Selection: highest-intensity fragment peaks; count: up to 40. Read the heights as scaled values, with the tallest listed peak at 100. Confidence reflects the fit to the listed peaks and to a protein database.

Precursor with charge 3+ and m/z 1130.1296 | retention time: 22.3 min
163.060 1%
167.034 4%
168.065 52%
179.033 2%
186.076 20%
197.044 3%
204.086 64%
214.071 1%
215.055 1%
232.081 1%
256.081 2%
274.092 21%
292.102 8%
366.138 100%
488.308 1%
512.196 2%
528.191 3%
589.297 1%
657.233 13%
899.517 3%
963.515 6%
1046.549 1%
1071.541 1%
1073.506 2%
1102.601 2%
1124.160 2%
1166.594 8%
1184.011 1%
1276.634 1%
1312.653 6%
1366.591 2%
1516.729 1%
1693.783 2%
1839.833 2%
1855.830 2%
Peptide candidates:
1. N[Glycan:HexNAc5Hex6Fuc1NeuAc1]M[Oxidation]TLLVEK 0.90
Formula: C134H226N16O81S; Calculated monoisotopic mass: 3387.3778 Da; Explained intensity: 91%; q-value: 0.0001; Order taken from the database: N1-L4, V6-K8
Matched peaks:
* 168.065 = ox HexNAc-2H2O
* 186.076 = ox HexNAc-H2O
* 204.086 = ox HexNAc
* 274.092 = ox NeuAc-H2O
* 292.102 = ox NeuAc
* 366.138 = ox HexHexNAc
* 488.308 = y(4)
* 512.196 = ox HexHexNAcFuc
* 528.191 = ox Hex2HexNAc
* 589.297 = b(5)
* 657.233 = ox HexHexNAcNeuAc
* 963.515 = Y0
* 1166.594 = Y1
* 1312.653 = Y1+Fuc
* 1693.783 = Y4
* 1855.830 = Y5

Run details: The peptides result from digestion with trypsin. Note that fragmentation was by HCD.